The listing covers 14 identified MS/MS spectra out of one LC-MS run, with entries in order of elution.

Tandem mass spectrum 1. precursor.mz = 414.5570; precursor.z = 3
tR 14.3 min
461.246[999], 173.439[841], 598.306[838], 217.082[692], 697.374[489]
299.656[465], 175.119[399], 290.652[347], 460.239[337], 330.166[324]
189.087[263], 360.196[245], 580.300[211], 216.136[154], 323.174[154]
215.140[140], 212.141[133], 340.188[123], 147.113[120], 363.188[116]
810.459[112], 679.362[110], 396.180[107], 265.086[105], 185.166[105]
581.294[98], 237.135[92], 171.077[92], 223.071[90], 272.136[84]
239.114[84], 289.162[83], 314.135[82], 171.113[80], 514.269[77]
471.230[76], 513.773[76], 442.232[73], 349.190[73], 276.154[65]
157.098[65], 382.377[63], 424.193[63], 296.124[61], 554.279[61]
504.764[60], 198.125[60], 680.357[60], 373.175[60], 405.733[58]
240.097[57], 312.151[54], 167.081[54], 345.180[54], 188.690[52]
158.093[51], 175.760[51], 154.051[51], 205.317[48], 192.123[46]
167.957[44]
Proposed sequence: SKSEIVHTANR, probability 99%
Marked peaks:
ion	m/z
y1-NH3	158.09
y1	175.12
int SE-CO	189.09
b2-H2O	198.13
b2	216.14
int SE	217.08
int VH	237.14
int HT	239.11
y2-NH3	272.14
y2	289.16
y5-H2O^2	290.65
y5^2	299.66
int SEI	330.17
y6-H2O^2	340.19
y6^2	349.19
y3	360.20
y7^2	405.73
int HTAN	424.19
y4	461.25
y9-H2O^2	504.76
y9^2	513.77
y5-H2O	580.30
y5	598.31
y6-H2O	679.36
y6	697.37
y7	810.46

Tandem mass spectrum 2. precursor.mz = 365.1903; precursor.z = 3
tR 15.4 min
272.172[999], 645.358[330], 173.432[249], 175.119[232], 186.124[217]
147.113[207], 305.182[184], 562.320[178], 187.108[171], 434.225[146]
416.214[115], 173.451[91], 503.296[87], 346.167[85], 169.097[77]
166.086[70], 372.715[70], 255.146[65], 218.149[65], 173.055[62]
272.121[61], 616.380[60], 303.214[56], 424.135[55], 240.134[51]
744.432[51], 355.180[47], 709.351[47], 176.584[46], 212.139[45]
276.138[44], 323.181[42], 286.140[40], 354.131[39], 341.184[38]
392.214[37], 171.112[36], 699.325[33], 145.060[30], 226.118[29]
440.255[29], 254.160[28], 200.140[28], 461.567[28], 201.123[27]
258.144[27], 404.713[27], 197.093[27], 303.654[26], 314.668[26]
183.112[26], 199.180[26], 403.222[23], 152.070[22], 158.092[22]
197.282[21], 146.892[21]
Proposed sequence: LGDVM[Oxidation]KESAK, probability 99%
Marked peaks:
ion	m/z
y1	147.11
b2	171.11
y2-H2O	200.14
y2-NH3	201.12
y2	218.15
a3	258.14
b3	286.14
y3	305.18
y6-CH4SO^2	323.18
y6^2	355.18
y7-CH4SO^2	372.72
y7^2	404.71
y4-H2O	416.21
y4	434.23
y5	562.32
y6-CH4SO	645.36
y6	709.35

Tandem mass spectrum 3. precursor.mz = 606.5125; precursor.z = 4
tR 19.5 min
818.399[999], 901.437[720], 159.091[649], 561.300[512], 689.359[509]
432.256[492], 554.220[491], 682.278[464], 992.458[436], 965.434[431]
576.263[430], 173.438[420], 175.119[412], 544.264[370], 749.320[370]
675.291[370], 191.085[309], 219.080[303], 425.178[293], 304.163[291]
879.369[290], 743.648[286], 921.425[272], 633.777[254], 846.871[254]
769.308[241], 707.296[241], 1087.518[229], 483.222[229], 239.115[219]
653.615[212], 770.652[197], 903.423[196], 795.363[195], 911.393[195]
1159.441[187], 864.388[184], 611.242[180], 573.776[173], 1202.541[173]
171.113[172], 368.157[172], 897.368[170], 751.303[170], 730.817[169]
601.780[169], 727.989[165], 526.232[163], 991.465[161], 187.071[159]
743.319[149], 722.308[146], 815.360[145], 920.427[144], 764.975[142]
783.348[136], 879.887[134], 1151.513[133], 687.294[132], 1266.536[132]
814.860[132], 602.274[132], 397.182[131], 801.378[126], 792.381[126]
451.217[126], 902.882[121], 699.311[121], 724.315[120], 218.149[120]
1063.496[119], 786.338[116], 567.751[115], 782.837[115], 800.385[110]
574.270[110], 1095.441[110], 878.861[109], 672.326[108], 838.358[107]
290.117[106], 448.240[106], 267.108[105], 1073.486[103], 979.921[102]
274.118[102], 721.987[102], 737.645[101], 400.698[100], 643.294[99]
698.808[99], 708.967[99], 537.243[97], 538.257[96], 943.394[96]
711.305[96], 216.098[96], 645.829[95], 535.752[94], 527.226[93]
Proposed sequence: IGETHEGASQM[Oxidation]DWM[Oxidation]EQEKER, probability 99%
Marked peaks:
ion	m/z
imm. W	159.09
b2	171.11
y1	175.12
int GAS	216.10
y2	304.16
int ETH	368.16
y6-H2O^2	400.70
int GETH	425.18
y3	432.26
y7^2	483.22
b5	538.26
y8-CH4SO^2	544.26
y4	561.30
y8-NH3^2	567.75
y8^2	576.26
y9-CH4SO^2	601.78
y9^2	633.78
y5-NH3	672.33
y10-CH4SO^2	675.29
y5	689.36
y10^2	707.30
b7	724.32
y19^3	770.65
b8	795.36
y6-H2O	800.39
y6-NH3	801.38
y6	818.40
y14-CH4SO^2	846.87
b9-H2O	864.39
y14^2	878.86
y7-CH4SO	901.44
y15-CH4SO^2	911.39
y15^2	943.39
y7	965.43
b10-H2O	992.46
y8-CH4SO	1087.52
y8	1151.51
y9-CH4SO	1202.54
y9	1266.54

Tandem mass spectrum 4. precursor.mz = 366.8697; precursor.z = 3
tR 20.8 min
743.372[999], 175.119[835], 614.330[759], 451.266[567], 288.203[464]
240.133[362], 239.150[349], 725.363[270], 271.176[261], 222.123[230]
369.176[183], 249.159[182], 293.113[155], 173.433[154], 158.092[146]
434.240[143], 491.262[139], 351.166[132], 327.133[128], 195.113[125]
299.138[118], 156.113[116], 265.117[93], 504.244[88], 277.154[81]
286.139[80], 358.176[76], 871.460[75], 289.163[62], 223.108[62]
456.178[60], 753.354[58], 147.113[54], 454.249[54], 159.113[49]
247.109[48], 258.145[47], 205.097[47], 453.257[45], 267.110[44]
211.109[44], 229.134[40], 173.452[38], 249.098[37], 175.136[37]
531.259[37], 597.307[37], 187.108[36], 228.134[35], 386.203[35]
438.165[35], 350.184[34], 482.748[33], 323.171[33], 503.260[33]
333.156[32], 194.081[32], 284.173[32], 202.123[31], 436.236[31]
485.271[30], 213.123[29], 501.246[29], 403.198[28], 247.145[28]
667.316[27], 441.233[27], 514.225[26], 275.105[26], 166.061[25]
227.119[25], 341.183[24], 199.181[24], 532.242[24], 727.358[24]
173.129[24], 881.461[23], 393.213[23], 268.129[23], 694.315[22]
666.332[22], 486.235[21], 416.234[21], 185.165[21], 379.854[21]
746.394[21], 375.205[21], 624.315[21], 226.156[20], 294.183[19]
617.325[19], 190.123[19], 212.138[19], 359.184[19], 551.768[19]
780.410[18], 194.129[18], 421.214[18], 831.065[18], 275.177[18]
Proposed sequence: VQKEYYLR, probability 99%
Marked peaks:
ion	m/z
y1-NH3	158.09
y1	175.12
b2-NH3	211.11
b2	228.13
int KE-H2O	240.13
int YL-CO	249.16
int KE	258.15
int EY-CO	265.12
y2-NH3	271.18
int EY-H2O	275.11
int YL	277.15
y2	288.20
int EY	293.11
int YY-CO	299.14
int YY	327.13
int QKE	386.20
y3-NH3	434.24
y6^2	436.24
int EYY-H2O	438.17
y3	451.27
int EYY	456.18
b4	485.27
y7-H2O^2	491.26
y4-NH3	597.31
y4	614.33
y5-H2O	725.36
y5	743.37
y6	871.46

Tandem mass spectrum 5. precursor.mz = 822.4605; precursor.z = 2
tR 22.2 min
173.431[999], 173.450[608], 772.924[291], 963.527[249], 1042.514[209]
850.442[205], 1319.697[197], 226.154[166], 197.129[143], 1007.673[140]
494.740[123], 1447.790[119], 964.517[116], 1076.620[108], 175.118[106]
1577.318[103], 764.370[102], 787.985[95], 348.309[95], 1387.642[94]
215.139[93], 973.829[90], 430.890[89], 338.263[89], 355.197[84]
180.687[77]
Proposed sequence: VPKENLLGKEGQGFK, probability 90%
Marked peaks:
ion	m/z
b2	197.13
int PKE	355.20
y14^2	772.92
y8	850.44
y9	963.53
y10	1076.62
y12	1319.70
y13	1447.79

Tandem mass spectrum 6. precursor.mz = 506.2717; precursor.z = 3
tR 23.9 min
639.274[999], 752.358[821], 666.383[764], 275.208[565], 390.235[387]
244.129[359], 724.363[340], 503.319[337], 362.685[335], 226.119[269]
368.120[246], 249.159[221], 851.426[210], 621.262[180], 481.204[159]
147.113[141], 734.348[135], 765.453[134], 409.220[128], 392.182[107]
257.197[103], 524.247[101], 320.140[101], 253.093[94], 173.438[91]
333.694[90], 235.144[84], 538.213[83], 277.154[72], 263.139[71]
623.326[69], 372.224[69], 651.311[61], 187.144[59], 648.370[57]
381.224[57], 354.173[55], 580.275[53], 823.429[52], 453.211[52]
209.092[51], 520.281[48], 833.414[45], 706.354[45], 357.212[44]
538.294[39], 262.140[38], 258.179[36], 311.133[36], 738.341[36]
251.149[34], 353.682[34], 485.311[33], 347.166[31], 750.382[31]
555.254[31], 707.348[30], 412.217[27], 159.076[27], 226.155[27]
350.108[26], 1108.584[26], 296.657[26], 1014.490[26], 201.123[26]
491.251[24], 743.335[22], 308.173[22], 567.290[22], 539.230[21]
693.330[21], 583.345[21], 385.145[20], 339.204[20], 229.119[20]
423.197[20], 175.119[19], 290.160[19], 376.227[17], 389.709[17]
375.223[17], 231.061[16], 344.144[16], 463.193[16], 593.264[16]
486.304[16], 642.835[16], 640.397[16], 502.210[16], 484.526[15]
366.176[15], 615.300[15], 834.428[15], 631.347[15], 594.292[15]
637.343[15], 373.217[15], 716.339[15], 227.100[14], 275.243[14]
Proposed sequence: TGIHDDIVYIDKK, probability 99%
Marked peaks:
ion	m/z
y1	147.11
b2	159.08
int DI-CO	201.12
int DI	229.12
int DD	231.06
int VY-CO	235.14
int DK	244.13
int YI-CO	249.16
int IH	251.15
int HD	253.09
y2-H2O	257.20
y2-NH3	258.18
int VY	263.14
y2	275.21
int YI	277.15
int GIH	308.17
b6-H2O^2	311.13
b6^2	320.14
y5^2	333.69
int DDI	344.14
int IDK	357.21
int IHD	366.18
int HDD	368.12
y3-H2O	372.22
a4	381.22
y3	390.24
int YID	392.18
b4	409.22
int GIHD	423.20
int IHDD	481.20
y4-H2O	485.31
int DIVY	491.25
y4	503.32
int YIDK	520.28
b5	524.25
b6-H2O	621.26
y10^2	623.33
b6	639.27
y5-H2O	648.37
y5	666.38
a7	724.36
b7-H2O	734.35
b7	752.36
y6	765.45
a8	823.43
b8-H2O	833.41
b8	851.43
b9	1014.49
y9	1108.58

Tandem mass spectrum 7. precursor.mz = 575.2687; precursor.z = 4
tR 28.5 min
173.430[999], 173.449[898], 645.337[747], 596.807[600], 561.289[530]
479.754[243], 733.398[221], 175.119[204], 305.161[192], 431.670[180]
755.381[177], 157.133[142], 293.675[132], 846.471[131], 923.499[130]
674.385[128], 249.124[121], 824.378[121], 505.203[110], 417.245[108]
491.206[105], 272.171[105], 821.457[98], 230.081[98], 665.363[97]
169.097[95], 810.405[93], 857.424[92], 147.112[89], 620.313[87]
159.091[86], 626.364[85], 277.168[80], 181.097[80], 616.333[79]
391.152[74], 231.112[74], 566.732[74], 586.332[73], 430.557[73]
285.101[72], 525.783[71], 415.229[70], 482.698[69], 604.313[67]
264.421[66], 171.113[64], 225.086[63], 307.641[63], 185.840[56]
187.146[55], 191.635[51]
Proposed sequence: YM[Oxidation]HHYNFPAYSVGEARPSR, probability 90%
Marked peaks:
ion	m/z
y1	175.12
y5^2	293.68
y12^3	430.56
b6^2	431.67
y9^2	479.75
b7^2	505.20
y10^2	561.29
y11^2	596.81
y12^2	645.34
y7-NH3	755.38
y15^2	857.42

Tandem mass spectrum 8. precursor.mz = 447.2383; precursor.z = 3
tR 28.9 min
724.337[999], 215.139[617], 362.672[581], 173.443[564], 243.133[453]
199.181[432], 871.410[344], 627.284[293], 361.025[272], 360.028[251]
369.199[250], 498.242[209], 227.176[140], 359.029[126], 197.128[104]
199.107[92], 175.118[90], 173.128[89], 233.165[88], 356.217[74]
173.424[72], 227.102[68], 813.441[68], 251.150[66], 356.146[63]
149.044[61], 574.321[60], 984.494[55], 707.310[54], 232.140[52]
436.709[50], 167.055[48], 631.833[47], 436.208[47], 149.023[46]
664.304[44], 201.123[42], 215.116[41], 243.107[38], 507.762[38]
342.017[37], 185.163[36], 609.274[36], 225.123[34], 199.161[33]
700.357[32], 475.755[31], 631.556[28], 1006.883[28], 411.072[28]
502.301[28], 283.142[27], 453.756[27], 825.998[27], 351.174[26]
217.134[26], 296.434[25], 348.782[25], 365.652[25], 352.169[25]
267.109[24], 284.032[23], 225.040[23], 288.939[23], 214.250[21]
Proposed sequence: ILEIFPEEHGR, probability 99%
Marked peaks:
ion	m/z
y1	175.12
int PE-CO	199.11
a2	199.18
y2-NH3	215.12
int LE-CO	215.14
int LE-H2O	225.12
int PE	227.10
b2	227.18
y2	232.14
int LE	243.13
int EH	267.11
y3-NH3	352.17
int PEE	356.15
b3	356.22
y6^2	362.67
y3	369.20
y7^2	436.21
y7^2 isotope	436.71
y4	498.24
y5-H2O	609.27
y5	627.28
y6-NH3	707.31
y6	724.34
y7	871.41
y8	984.49

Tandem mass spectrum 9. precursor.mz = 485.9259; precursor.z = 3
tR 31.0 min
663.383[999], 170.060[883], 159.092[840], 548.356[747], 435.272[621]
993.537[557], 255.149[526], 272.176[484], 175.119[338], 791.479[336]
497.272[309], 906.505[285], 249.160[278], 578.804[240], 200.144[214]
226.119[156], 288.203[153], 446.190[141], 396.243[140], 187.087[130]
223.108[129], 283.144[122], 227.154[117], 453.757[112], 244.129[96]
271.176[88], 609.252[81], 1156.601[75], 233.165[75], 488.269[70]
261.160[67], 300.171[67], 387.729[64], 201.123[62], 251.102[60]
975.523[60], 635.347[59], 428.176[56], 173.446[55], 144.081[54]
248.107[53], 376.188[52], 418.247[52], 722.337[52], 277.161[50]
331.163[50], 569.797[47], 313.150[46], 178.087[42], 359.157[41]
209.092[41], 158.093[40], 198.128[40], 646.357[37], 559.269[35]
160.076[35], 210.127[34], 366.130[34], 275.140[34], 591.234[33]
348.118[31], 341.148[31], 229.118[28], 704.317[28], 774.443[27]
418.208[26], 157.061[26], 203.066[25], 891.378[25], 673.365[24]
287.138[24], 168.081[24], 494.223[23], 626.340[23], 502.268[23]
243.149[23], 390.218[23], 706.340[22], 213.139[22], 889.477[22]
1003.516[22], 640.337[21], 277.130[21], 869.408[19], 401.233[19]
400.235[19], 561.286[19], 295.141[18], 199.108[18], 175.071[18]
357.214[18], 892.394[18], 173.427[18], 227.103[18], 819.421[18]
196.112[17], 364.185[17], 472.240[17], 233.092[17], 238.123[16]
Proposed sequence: WLYSDKDIFIR, probability 99%
Marked peaks:
ion	m/z
y1-NH3	158.09
imm. W	159.09
int SD-CO	175.07
y1	175.12
int DI-CO	201.12
int SD	203.07
int YS-CO	223.11
int DI	229.12
int YS-H2O	233.09
int IF-CO	233.17
int DK	244.13
int YS	251.10
int IF	261.16
y2-NH3	271.18
a2	272.18
y2	288.20
b2	300.17
int SDK-H2O	313.15
int SDK	331.16
int YSD-H2O	348.12
int KDI	357.21
int DKD	359.16
int LYS	364.19
int YSD	366.13
int DIF	376.19
y6-NH3^2	387.73
y6^2	396.24
y3-NH3	418.25
y3	435.27
int SDKD	446.19
y7^2	453.76
int DKDI	472.24
y8-H2O^2	488.27
int YSDK	494.22
y8^2	497.27
y4	548.36
y9-H2O^2	569.80
y9^2	578.80
y10-H2O^2	626.34
y10^2	635.35
y5-NH3	646.36
y5	663.38
y6	791.48
y7-NH3	889.48
y7	906.51
y8-H2O	975.52
y8	993.54
y9	1156.60

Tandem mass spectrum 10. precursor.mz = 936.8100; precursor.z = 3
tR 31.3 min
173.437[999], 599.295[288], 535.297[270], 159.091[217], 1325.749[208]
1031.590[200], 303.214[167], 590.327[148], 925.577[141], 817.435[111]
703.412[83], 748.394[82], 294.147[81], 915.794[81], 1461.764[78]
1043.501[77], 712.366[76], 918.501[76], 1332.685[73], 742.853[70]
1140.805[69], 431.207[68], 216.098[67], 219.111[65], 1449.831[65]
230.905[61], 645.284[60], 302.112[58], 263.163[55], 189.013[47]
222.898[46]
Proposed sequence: KGGTFVLNTIWDQAGLEEHLPAHM[Oxidation]K, probability 90%
Marked peaks:
ion	m/z
imm. W	159.09
int GGT	216.10
y2	294.15
y3	431.21
y5-CH4SO	535.30
b6	590.33
y5	599.30
b7	703.41
b9	918.50
b10	1031.59
b12	1332.69

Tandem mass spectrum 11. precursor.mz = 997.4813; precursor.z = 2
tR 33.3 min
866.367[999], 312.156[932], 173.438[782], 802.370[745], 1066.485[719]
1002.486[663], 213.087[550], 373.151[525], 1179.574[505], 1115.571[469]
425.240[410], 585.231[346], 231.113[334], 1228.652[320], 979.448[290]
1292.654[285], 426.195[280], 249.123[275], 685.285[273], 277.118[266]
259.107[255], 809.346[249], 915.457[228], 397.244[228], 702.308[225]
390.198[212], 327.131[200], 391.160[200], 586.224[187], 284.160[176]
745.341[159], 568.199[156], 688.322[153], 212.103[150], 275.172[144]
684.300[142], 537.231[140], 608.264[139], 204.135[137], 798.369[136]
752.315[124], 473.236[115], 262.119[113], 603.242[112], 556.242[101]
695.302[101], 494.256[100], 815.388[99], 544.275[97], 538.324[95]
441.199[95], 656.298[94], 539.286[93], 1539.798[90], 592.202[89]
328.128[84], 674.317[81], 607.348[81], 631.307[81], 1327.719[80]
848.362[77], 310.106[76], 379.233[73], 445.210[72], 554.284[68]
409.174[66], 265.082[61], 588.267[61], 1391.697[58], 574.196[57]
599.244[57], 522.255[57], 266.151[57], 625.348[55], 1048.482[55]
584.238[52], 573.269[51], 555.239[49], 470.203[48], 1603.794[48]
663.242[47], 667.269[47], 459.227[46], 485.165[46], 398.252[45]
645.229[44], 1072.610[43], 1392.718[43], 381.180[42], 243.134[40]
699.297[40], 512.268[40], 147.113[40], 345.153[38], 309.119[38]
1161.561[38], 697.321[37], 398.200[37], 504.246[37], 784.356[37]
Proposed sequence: EFNPDVIISIGGGSAM[Oxidation]DAGK, probability 99%
Marked peaks:
ion	m/z
y1	147.11
y2	204.14
int NP	212.10
int PD	213.09
a2	249.12
b2-H2O	259.11
int FN	262.12
y3	275.17
b2	277.12
int PDV	312.16
int NPD	327.13
b3-H2O	373.15
y4	390.20
b3	391.16
int PDVI	425.24
int NPDV	426.20
b4-H2O	470.20
y5-CH4SO	473.24
y5	537.23
int PDVII	538.32
y6-CH4SO	544.28
b5-H2O	585.23
b5	603.24
y6	608.26
y7-CH4SO	631.31
a6	674.32
b6-H2O	684.30
b6-NH3	685.29
y8-CH4SO	688.32
y7	695.30
b6	702.31
y8	752.32
b7-NH3	798.37
y10-CH4SO	802.37
y9	809.35
b7	815.39
y10-H2O	848.36
y10	866.37
y11-CH4SO	915.46
y11	979.45
y12-CH4SO	1002.49
y12-H2O	1048.48
y12	1066.49
y13-CH4SO	1115.57
y13-H2O	1161.56
y13	1179.57
y14-CH4SO	1228.65
y14	1292.65
y15-CH4SO	1327.72
y17-CH4SO	1539.80
y17	1603.79

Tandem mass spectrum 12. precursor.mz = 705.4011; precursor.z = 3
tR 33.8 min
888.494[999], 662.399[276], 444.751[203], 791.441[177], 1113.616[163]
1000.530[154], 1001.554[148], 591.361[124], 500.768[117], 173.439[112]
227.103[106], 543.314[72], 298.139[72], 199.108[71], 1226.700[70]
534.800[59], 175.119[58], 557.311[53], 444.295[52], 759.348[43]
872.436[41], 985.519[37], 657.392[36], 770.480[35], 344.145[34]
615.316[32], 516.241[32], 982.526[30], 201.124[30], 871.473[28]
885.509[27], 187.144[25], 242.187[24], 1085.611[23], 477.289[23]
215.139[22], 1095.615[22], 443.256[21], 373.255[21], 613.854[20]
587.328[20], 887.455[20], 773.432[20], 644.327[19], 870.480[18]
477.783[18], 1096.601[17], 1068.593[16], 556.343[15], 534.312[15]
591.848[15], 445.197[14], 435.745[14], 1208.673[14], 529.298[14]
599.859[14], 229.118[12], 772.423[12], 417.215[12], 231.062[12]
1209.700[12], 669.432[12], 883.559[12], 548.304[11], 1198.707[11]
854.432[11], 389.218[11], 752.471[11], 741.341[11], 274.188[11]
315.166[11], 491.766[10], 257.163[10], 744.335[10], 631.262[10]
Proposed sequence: LKKGETLDDILPEAFAVVR, probability 99%
Marked peaks:
ion	m/z
y1	175.12
int TL-CO	187.14
int PE-CO	199.11
int LD-CO	201.12
int TL	215.14
int PE	227.10
int LD	229.12
int DD	231.06
b2	242.19
y2-NH3	257.16
y2	274.19
int PEA	298.14
int KGE	315.17
int LDD	344.15
y3	373.26
int AFAV	389.22
y8-H2O^2	435.75
b8^2	443.26
y4	444.30
y8^2	444.75
int TLDD	445.20
b9-H2O^2	491.77
b9^2	500.77
b10-H2O^2	548.30
b5	556.34
b10^2	557.31
y5	591.36
b11^2	613.85
int PEAFAV	615.32
b6	657.39
y6	662.40
b7-H2O	752.47
b7	770.48
y7-H2O	773.43
y7	791.44
y8-H2O	870.48
b16^2	871.47
b8	885.51
y8	888.49
b9-H2O	982.53
b9	1000.53
b10-H2O	1095.62
b10	1113.62
a11	1198.71
b11	1226.70

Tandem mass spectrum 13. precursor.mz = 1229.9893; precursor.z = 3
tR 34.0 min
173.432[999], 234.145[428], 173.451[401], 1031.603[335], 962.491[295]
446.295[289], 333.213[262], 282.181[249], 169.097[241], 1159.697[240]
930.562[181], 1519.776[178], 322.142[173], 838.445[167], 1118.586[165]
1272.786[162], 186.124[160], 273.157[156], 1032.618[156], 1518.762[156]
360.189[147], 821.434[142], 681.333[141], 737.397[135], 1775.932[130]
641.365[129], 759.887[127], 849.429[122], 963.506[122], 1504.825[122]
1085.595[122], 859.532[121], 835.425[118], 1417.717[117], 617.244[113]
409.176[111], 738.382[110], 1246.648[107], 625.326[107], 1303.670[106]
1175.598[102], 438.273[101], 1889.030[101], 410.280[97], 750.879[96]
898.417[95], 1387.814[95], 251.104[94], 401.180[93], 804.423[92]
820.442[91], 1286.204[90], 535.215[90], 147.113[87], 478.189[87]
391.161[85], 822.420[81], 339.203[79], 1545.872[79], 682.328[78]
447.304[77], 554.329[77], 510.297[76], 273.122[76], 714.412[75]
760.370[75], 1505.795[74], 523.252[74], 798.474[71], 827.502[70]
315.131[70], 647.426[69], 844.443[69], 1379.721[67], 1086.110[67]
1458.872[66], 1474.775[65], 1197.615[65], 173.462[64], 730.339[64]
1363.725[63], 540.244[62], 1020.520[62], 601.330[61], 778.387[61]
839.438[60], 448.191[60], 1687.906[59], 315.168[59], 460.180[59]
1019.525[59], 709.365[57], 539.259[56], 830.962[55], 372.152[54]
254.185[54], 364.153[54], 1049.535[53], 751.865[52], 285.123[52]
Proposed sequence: SAYSSGKPAIGVGAGNTPAIIDDSADIKTAVNSILVSK, probability 99%
Marked peaks:
ion	m/z
y1	147.11
int PA	169.10
int GK	186.12
y2	234.15
int YS	251.10
int GNT	273.12
int SGK	273.16
int PAI	282.18
int NSI	315.17
b3	322.14
y3	333.21
int PAIG	339.20
int SSGK	360.19
b4-H2O	391.16
b4	409.18
int KPAI	410.28
int PAIGV	438.27
y4	446.30
b5-H2O	478.19
int PAIID	510.30
b6-H2O	535.22
int PAIIDD	625.33
b7	681.33
b16^2	709.37
b17-H2O^2	750.88
b17^2	759.89
b8-H2O	760.37
b8	778.39
y16^2	830.96
b19-NH3^2	835.43
y8	859.53
y9	930.56
b10	962.49
b11	1019.53
b11 isotope	1020.52
y10	1031.60
y21^2	1085.60
b12	1118.59
y11	1159.70
b13	1175.60
b14	1246.65
y12	1272.79
b15	1303.67
y28^2	1363.73
b29^2	1379.72
y13	1387.81
b16	1417.72
y14	1458.87
b17	1518.76
b17 isotope	1519.78
y15	1545.87
y17	1775.93
y18	1889.03

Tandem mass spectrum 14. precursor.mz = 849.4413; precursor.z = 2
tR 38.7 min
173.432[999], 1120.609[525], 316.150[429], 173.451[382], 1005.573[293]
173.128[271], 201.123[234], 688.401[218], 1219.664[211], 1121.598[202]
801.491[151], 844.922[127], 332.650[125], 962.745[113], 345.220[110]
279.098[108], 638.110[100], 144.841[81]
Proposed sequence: SIDYVDGFLTLEGLR, probability 99%
Marked peaks:
ion	m/z
a2	173.13
b2	201.12
int DY	279.10
b3	316.15
y3	345.22
y6	688.40
y7	801.49
y9	1005.57
y10	1120.61
y11	1219.66

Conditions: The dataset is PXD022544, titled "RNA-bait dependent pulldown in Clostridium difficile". Species: Clostridioides difficile 630. Conditions of this sample: strain: 630; material: cell lysate; extract: RNA-bait pull-down eluate (streptavidin beads). Enzymatic digestion was performed using trypsin. The spectra come from Orbitrap Fusion, and fragmentation was by HCD.